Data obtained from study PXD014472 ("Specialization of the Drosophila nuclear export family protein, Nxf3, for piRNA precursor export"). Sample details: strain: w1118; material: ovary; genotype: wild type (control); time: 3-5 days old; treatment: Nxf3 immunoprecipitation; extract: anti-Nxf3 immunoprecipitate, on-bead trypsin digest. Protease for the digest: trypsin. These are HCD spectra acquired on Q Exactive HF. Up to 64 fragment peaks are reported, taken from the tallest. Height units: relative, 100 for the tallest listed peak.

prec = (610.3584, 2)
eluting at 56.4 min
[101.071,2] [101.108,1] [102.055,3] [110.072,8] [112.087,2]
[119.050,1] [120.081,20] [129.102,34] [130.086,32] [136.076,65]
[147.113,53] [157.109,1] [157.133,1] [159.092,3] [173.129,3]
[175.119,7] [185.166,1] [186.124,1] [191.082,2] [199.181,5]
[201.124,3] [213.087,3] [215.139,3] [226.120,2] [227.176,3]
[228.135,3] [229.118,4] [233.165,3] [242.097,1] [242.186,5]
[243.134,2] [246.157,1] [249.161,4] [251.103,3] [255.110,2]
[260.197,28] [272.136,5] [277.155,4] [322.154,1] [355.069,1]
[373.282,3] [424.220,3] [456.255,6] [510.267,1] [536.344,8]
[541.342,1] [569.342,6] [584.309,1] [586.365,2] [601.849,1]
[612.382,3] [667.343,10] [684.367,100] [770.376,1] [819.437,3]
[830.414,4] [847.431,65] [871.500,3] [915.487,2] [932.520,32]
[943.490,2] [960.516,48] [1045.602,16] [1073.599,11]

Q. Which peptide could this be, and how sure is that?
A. RDALLDYLIK
ID confidence: 0.99
Close rivals: n/a

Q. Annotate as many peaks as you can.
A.
ion	m/z
immonium K	101.108
immonium R-NH3	112.087
y1-H2O	129.102
y1-NH3	130.086
immonium Y	136.076
y1	147.113
int. LL-CO	199.181
int. LD-CO	201.124
int. LL	227.176
int. LD	229.118
y2-H2O	242.186
int. YL-CO	249.161
b2-NH3	255.110
y2	260.197
b2	272.136
int. YL	277.155
y3	373.282
b7 2+	424.220
b4	456.255
y4	536.344
a5	541.342
b5	569.342
b6-NH3	667.343
b6	684.367
a7	819.437
b7	847.431
a8	932.520
b8-NH3	943.490
b8	960.516
y9-H2O	1045.602
b9	1073.599

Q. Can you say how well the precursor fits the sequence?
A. Calculation gives m/z 610.3559, hence an error of +4.1 ppm.

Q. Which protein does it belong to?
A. Innexin inx1 (ogre, P27716), residues 159 to 168.

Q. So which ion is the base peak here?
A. The peak at m/z 684.367 comes from b6, that is, the first 6 residues (RDALLD), charge 1+.

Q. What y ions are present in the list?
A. y1, y2, y3 and y4.